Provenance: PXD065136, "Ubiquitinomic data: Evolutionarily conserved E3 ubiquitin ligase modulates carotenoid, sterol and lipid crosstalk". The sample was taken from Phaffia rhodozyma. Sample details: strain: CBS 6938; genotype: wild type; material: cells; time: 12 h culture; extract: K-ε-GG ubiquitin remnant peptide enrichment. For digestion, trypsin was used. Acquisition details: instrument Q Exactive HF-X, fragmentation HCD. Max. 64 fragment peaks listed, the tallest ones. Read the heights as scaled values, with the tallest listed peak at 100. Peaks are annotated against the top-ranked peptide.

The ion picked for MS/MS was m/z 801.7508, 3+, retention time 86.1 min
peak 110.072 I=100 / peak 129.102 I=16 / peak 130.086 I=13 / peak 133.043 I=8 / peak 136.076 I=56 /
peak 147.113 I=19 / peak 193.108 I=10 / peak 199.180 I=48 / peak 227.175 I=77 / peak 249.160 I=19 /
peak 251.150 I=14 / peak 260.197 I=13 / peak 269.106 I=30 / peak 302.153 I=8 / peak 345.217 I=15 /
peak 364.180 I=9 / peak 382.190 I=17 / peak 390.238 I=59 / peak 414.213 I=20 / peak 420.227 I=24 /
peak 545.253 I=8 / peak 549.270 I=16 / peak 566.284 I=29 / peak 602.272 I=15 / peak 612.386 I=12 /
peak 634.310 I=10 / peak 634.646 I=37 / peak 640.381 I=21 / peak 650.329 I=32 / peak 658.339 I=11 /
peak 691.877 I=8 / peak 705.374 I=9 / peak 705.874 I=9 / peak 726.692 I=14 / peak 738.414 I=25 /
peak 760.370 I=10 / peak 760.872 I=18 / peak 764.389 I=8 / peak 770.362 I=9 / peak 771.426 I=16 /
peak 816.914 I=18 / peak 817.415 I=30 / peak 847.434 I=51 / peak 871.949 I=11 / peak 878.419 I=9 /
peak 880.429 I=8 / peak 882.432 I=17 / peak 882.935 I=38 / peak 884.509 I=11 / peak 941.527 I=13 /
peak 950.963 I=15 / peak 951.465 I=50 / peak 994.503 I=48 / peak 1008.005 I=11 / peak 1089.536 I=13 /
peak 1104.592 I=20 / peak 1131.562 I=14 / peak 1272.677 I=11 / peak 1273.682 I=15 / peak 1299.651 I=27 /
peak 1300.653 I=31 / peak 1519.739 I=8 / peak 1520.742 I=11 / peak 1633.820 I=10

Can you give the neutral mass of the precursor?
2402.231 Da = 3 × (m/z − 1.00728).

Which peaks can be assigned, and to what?
110.072 (immonium H) | 129.102 (y1-H2O) | 130.086 (y1-NH3) | 133.043 (immonium C(cam)) | 136.076 (immonium Y) | 147.113 (y1) | 199.180 (a2) | 227.175 (b2) | 251.150 (int IH) | 260.197 (y2) | 269.106 (int HM) | 302.153 (int MLG) | 382.190 (int IHM) | 390.238 (b3) | 414.213 (int YIH) | 420.227 (y3) | 545.253 (int YIHM) | 549.270 (y4) | 566.284 (y9^2) | 612.386 (a5) | 640.381 (b5) | 650.329 (y11^2) | 705.374 (b12^2) | 705.874 (b12^2+i) | 760.370 (y13^2) | 760.872 (y13^2+i) | 771.426 (b6) | 816.914 (y14^2) | 817.415 (y14^2+i) | 847.434 (y7) | 882.432 (y15^2) | 884.509 (b7) | 941.527 (b8) | 950.963 (y16^2) | 994.503 (y8) | 1104.592 (b9) | 1131.562 (y9) | 1272.677 (b11) | 1273.682 (b11+i) | 1299.651 (y11) | 1300.653 (y11+i) | 1519.739 (y13) | 1520.742 (y13+i)

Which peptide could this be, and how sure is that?
LLYIHMLGYPAHFGQIEC(+57.02)LK, probability 0.99

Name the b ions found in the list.
b2, b3, b5, b6, b7, b8, b9, b11 and b12.

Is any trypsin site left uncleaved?
No missed cleavages.

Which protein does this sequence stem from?
AP-1 complex subunit gamma (A0A0F7SW99), residues 52 to 71.

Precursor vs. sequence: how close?
A theoretical m/z of 801.7499 puts the error at +1.1 ppm.